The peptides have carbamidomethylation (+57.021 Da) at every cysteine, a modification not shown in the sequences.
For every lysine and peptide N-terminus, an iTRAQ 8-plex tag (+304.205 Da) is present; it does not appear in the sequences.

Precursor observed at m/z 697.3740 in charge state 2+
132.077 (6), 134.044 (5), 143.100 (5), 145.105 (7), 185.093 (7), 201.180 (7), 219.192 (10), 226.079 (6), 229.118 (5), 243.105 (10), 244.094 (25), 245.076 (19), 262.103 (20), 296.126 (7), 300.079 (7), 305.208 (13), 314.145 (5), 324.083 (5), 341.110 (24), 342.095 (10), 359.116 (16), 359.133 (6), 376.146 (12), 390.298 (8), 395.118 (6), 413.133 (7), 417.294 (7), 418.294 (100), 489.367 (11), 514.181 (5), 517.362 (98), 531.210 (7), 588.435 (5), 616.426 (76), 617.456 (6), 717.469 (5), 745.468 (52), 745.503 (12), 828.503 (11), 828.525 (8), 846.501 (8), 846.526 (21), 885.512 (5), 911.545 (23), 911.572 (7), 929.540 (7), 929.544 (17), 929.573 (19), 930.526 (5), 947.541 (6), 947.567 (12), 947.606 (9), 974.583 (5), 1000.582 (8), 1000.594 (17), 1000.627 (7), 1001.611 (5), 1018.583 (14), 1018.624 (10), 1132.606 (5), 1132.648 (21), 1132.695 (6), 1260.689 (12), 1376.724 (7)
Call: LVVETTANQD (firm, 99%)
Formula: C52[13C]7H100N15[15N]O22
Matched intensity: 65%
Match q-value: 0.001
Source protein: Superoxide dismutase (Ahy_A10g048729, A0A445B5S3)
Measured neutral mass: 1392.733 Da
Cleavage: one end was not made by the enzyme
Stretches of unproven order: none
Ion assignments: 134.04 y1 +D, 262.10 y2 +Q, 376.15 y3 +N, 418.29 b1 +L, 517.36 b2 +V, 616.43 b3 +V, 745.47 b4 +E, 846.53 b5 +T, 947.57 b6 +T, 1018.62 b7 +A, 1132.65 b8 +N, 1260.69 b9 +Q, 244.09 y2-H2O, 245.08 y2-NH3, 359.12 y3-NH3, 531.21 y5-NH3, 828.50 b5-H2O, 929.57 b6-H2O, 1000.59 b7-H2O, 390.30 a1, 489.37 a2, 588.44 a3, 229.12 internal VE, 243.11 internal NQ, 314.15 internal ANQ

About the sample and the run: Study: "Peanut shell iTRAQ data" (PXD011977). Species: Arachis hypogaea. Sample details: run type: fraction series; material: shell; extract: high-pH reversed-phase peptide fraction; itraq channels: mixed treatment conditions. The proteins had been digested by trypsin. The experiment used TripleTOF 5600 as its mass spectrometer.